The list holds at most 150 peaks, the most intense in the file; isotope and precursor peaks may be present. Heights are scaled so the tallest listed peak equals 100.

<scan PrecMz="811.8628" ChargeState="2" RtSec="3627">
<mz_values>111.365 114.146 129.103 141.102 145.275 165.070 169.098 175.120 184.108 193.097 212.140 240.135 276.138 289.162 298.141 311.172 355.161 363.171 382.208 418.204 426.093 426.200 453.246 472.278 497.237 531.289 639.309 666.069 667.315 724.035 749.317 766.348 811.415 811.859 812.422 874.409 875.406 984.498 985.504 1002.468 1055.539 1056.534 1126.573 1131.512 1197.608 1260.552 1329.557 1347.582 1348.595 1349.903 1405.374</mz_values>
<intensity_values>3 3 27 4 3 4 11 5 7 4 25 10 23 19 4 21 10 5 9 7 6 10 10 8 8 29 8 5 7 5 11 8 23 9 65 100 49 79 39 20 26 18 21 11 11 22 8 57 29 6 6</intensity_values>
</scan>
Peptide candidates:
* M[Oxidation]KSEEQPMDLENR (0.99)
Modified residues: oxidation on M1 | From protein: Remodeling and spacing factor 1 (RSF1, Q96T23) | Residues: 253-265 | Taxon: Homo sapiens
Fragment matches:
mz,ion
175.120,y1
212.140,b2-CH4SO
276.138,b2
289.162,y2
355.161,int EQP
363.171,b3
418.204,y3
531.289,y4
749.317,b6
811.859,prec++
874.409,y7
875.406,y7 isotope
1002.468,y8
1131.512,y9
1260.552,y10
1347.582,y11
1348.595,y11 isotope

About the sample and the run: The material is from Homo sapiens. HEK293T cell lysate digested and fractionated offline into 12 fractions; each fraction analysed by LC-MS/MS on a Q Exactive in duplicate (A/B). Sample conditions: strain: HEK293T; material: cells; method: Q Exactive, data-dependent MS/MS. enzyme=trypsin. Fragmentation type: HCD.